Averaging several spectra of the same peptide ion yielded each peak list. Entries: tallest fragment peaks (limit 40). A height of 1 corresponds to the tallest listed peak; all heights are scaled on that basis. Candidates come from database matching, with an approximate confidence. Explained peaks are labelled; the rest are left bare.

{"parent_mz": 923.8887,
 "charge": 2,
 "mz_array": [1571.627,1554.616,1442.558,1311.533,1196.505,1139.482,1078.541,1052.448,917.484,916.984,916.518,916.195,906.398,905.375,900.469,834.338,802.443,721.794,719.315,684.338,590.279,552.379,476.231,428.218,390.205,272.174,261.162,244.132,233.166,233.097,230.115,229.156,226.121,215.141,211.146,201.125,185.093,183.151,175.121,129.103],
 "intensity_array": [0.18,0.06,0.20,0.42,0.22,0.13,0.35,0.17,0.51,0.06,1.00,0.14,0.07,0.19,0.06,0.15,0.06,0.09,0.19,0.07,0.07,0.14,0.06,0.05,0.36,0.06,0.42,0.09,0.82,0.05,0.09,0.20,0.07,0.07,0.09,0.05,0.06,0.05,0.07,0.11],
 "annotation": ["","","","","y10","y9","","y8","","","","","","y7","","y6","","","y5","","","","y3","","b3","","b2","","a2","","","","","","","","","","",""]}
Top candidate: FIEM(ox)NGSFADENRDW, firm
PTMs: oxidation on M4; Bond coverage: 9 of 14; From protein: Antitoxin CcdA (ccdA, P62552); Species: Escherichia coli

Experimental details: Source organism: Escherichia coli. Fragmentation was carried out by HCD.